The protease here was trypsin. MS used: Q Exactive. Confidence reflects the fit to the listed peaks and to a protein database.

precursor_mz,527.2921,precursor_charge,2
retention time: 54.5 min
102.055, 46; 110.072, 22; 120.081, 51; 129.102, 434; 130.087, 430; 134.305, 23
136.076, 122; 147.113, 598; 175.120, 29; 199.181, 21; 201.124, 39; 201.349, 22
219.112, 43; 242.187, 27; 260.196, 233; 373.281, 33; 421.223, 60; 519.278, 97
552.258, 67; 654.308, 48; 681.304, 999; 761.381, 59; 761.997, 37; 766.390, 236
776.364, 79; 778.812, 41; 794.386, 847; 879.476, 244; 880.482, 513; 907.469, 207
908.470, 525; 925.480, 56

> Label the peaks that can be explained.
147.113  y1 +K
260.196  y2 +L
373.281  y3 +L
421.223  b3 +RYT
552.258  b4 +M
681.304  b5 +E
794.386  b6 +L
907.469  b7 +L
129.102  y1-H2O
130.087  y1-NH3
242.187  y2-H2O
766.390  a6
879.476  a7
102.055  Imm-E
136.076  Imm-Y

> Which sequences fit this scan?
RYTMELLK
Reliability: confident

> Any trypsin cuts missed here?
1 skipped, after R1.